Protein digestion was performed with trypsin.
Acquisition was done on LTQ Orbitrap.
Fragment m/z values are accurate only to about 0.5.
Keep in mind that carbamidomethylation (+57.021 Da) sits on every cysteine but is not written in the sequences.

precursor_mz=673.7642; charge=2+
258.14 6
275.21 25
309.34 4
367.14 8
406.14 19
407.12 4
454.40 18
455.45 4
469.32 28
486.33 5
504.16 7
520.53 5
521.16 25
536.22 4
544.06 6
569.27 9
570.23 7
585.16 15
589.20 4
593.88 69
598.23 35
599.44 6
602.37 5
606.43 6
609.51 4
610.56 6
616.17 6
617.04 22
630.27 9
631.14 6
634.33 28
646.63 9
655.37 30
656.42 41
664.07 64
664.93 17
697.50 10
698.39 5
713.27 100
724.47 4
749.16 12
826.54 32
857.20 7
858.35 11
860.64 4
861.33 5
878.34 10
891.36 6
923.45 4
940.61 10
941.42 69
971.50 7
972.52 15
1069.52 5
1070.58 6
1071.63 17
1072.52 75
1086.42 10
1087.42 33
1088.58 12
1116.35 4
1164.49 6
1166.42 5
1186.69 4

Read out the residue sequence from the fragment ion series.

The precursor is at m/z 673.7642, its charge is 2+, and its neutral mass is 1345.514 Da.

y series, C-terminal residue first, counted from water plus a proton (19.018):
y? 309.34: +290.32 = an open gap
y? 469.32: +159.98 = C(+57.02)
y? 598.23: +128.91 = E
y? 713.27: +115.04 = D
y? 826.54: +113.27 = L/I
y? 941.42: +114.88 = D
y? 1072.52: +131.10 = M
MH+ exceeds the last y ion by 274.00, corresponding to possibly C(+57.02) + N, or H + H (order not shown)

b series (read from the N-terminus; start 1.007, a proton):
b2 275.21: +274.20 = possibly C(+57.02) + N, or H + H (order not shown)
b3 406.14: +130.93 = M
b4 521.16: +115.02 = D
b5 634.33: +113.17 = L/I
b6 749.16: +114.83 = D
b7 878.34: +129.18 = E
b9 1166.42: +288.08 = possibly C(+57.02) + K/Q (order not shown)
From the end of the b ladder to the whole peptide (MH+, less water): 162.09 = an open gap

b 1166.42 plus y 309.34 differs from the neutral mass plus two protons by 128.23 = K/Q

Combined: <274.20>MDLDEC(K/Q)<162.09>. These steps give only the mass of each gap. L = Leu or Ile.

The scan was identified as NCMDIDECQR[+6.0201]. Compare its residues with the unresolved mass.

274.20 Da is NC[+57.0215], whose residues add up to 274.074.
162.09 Da is R[+6.0201], whose residues add up to 162.121.
Its calculated mass is 1345.516 Da, and the precursor gives 1345.514.

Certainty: 99%
Labelled peaks: 713.27 = y5 | 1072.52 = y8 | 941.42 = y7 | 598.23 = y4 | 826.54 = y6 | 634.33 = b5 | 469.32 = y3 | 275.21 = b2 | 521.16 = b4 | 617.04 = y9++ or b5-NH3 | 406.14 = b3 | 749.16 = b6 | 878.34 = b7 | 504.16 = b4-NH3 | 258.14 = b2-NH3 | 616.17 = b5-H2O | 1166.42 = b9 | 861.33 = b7-NH3 | 407.12 = b3 iso1 | 309.34 = y2 | 923.45 = y7-H2O